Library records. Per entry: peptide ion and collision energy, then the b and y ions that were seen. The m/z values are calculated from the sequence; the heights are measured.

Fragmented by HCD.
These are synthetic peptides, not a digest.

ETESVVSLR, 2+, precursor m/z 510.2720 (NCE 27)
[175.119, 6] <y1>
[231.098, 11] <b2>
[288.203, 5] <y2>
[360.140, 2] <b3>
[375.235, 58] <y3>
[445.751, 2] <y8(2+)>
[447.172, 1] <b4>
[474.303, 100] <y4>
[573.372, 27] <y5>
[660.404, 43] <y6>
[789.446, 26] <y7>
[890.494, 2] <y8>

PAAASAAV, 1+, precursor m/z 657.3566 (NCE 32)
[169.097, 34] <b2>
[189.123, 5] <y2>
[240.134, 100] <b3>
[260.160, 2] <y3>
[311.171, 82] <b4>
[347.193, 3] <y4>
[398.203, 48] <b5>
[418.230, 3] <y5>
[469.241, 46] <b6>
[489.267, 3] <y6>
[540.278, 35] <b7>

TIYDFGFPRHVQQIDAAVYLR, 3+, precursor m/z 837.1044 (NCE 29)
[175.119, 15] <y1>
[215.139, 50] <b2>
[288.203, 4] <y2>
[378.202, 4] <b3>
[451.266, 4] <y3>
[493.229, 11] <b4>
[550.335, 6] <y4>
[621.372, 6] <y5>
[667.338, 6] <b11(2+)>
[692.409, 31] <y6>
[731.367, 4] <b12(2+)>
[795.397, 11] <b13(2+)>
[807.436, 30] <y7>
[833.463, 59] <y14(2+)>
[906.997, 9] <y15(2+)>
[909.452, 6] <b15(2+)>
[920.520, 13] <y8>
[935.508, 69] <y16(2+)>
[1009.042, 59] <y17(2+)>
[1048.579, 13] <y9>
[1066.555, 48] <y18(2+)>
[1148.087, 100] <y19(2+)>
[1176.637, 7] <y10>
[1412.765, 4] <y12>

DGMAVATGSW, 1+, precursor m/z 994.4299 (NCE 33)
[173.056, 1] <b2>
[205.097, 24] <y1>
[292.129, 23] <y2>
[304.096, 77] <b3>
[349.151, 9] <y3>
[375.133, 100] <b4>
[450.198, 9] <y4>
[474.202, 22] <b5>
[521.235, 10] <y5>
[545.239, 9] <b6>
[646.286, 4] <b7>
[703.308, 1] <b8>

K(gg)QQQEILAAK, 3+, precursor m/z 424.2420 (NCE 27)
[147.113, 10] <y1>
[201.639, 3] <y4(2+)>
[218.150, 16] <y2>
[250.135, 6] <b3(2+)>
[258.181, 2] <y5(2+)>
[289.187, 28] <y3>
[314.164, 4] <b4(2+)>
[371.204, 100] <b2>
[378.685, 5] <b5(2+)>
[402.271, 55] <y4>
[499.262, 13] <b3>
[515.355, 30] <y5>
[627.321, 10] <b4>
[644.398, 20] <y6>
[756.363, 16] <b5>
[772.456, 4] <y7>
[869.448, 2] <b6>
[900.515, 2] <y8>

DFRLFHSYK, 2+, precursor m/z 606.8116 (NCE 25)
[147.113, 6] <y1>
[310.176, 10] <y2>
[397.208, 11] <y3>
[408.711, 4] <b6(2+)>
[419.204, 2] <b3>
[452.227, 12] <b7(2+)>
[532.288, 1] <b4>
[533.759, 12] <b8(2+)>
[534.267, 9] <y4>
[549.298, 100] <y8(2+)>
[679.356, 5] <b5>
[681.336, 1] <y5>
[794.420, 1] <y6>
[816.415, 11] <b6>
[903.447, 6] <b7>
[1066.510, 6] <b8>

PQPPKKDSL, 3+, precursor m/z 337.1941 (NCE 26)
[132.102, 21] <y1>
[219.134, 9] <y2>
[226.119, 100] <b2>
[274.663, 2] <b5(2+)>
[323.171, 9] <b3>
[344.205, 15] <y6(2+)>
[392.732, 76] <y7(2+)>
[396.224, 6] <b7(2+)>
[420.224, 5] <b4>
[439.740, 10] <b8(2+)>
[456.761, 2] <y8(2+)>
[462.256, 21] <y4>
[548.319, 6] <b5>
[590.351, 11] <y5>
[687.404, 34] <y6>
[784.456, 1] <y7>

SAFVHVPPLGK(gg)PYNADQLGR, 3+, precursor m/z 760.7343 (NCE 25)
[159.076, 2] <b2>
[175.119, 2] <y1>
[232.140, 4] <y2>
[306.145, 10] <b3>
[345.224, 2] <y3>
[405.213, 4] <b4>
[418.227, 2] <b8(2+)>
[473.283, 4] <y4>
[517.257, 68] <y9(2+)>
[542.272, 14] <b5>
[588.310, 8] <y5>
[624.348, 41] <b11(2+)>
[638.326, 8] <y10(2+)>
[641.341, 59] <b6>
[659.347, 10] <y6>
[666.836, 5] <y11(2+)>
[723.378, 3] <y12(2+)>
[738.393, 6] <b7>
[754.406, 9] <b13(2+)>
[771.905, 6] <y13(2+)>
[773.390, 19] <y7>
[811.428, 4] <b14(2+)>
[820.431, 85] <y14(2+)>
[835.446, 2] <b8>
[846.946, 4] <b15(2+)>
[869.965, 12] <y15(2+)>
[936.453, 7] <y8>
[938.495, 14] <y16(2+)>
[948.530, 11] <b9>
[988.029, 4] <y17(2+)>
[1005.552, 7] <b10>
[1033.506, 100] <y9>
[1247.690, 20] <b11>
[1332.666, 2] <y11>

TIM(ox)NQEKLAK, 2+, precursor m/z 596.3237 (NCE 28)
[147.113, 25] <y1>
[215.139, 30] <b2>
[218.150, 26] <y2>
[331.234, 13] <y3>
[362.174, 7] <b3>
[459.329, 13] <y4>
[487.752, 4] <b8(2+)>
[489.258, 100] <y8(2+)>
[545.800, 21] <y9(2+)>
[588.372, 5] <y5>
[716.430, 10] <y6>
[733.319, 5] <b6>
[830.473, 43] <y7>
[861.413, 7] <b7>
[974.498, 18] <b8>
[977.508, 92] <y8>
[1045.535, 23] <b9>

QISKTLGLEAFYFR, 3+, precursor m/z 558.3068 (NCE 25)
[175.119, 8] <y1>
[242.150, 11] <b2>
[243.129, 6] <y3(2+)>
[316.663, 22] <y4(2+)>
[322.187, 31] <y2>
[352.182, 9] <y5(2+)>
[416.703, 3] <y6(2+)>
[421.261, 3] <b8(2+)>
[457.277, 1] <b4>
[473.245, 3] <y7(2+)>
[485.251, 84] <y3>
[485.782, 7] <b9(2+)>
[521.301, 6] <b10(2+)>
[558.298, 11] <y9(2+)>
[594.835, 1] <b11(2+)>
[632.319, 95] <y4>
[671.409, 2] <b6>
[672.869, 3] <y11(2+)>
[703.356, 100] <y5>
[716.385, 51] <y12(2+)>
[728.430, 4] <b7>
[772.927, 6] <y13(2+)>
[832.399, 48] <y6>
[841.514, 4] <b8>
[945.483, 3] <y7>
[970.557, 2] <b9>
[1002.504, 11] <y8>
[1041.594, 2] <b10>
[1115.588, 2] <y9>
[1216.636, 3] <y10>

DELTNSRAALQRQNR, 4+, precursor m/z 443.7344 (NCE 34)
[175.119, 22] <y1>
[245.077, 15] <b2>
[400.562, 4] <y10(3+)>
[407.736, 1] <y6(2+)>
[417.220, 3] <y3>
[438.576, 14] <y11(3+)>
[443.254, 3] <y7(2+)>
[472.259, 66] <y12(3+)>
[478.773, 4] <y8(2+)>
[509.954, 100] <y13(3+)>
[552.968, 6] <y14(3+)>

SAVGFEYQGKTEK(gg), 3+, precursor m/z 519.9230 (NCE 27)
[131.081, 96] <y1(2+)>
[159.076, 100] <b2>
[258.145, 30] <b3>
[261.156, 44] <y1>
[315.166, 13] <b4>
[338.685, 2] <y5(2+)>
[390.198, 6] <y2>
[462.235, 3] <b5>
[484.246, 23] <y7(2+)>
[491.246, 15] <y3>
[548.767, 18] <y8(2+)>
[591.277, 5] <b6>
[619.341, 17] <y4>
[622.301, 56] <y9(2+)>
[650.812, 96] <y10(2+)>
[676.362, 98] <y5>
[700.346, 78] <y11(2+)>
[735.865, 4] <y12(2+)>
[804.421, 44] <y6>
[967.484, 65] <y7>
[1096.527, 20] <y8>
[1243.595, 3] <y9>

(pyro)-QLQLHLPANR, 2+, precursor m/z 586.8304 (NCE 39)
[175.119, 13] <y1>
[225.123, 11] <b2>
[289.162, 2] <y2>
[353.182, 49] <b3>
[354.201, 9] <y6(2+)>
[360.199, 3] <y3>
[410.743, 1] <y7(2+)>
[457.252, 100] <y4>
[466.266, 4] <b4>
[570.336, 42] <y5>
[603.325, 20] <b5>
[707.395, 32] <y6>
[716.409, 4] <b6>
[820.479, 9] <y7>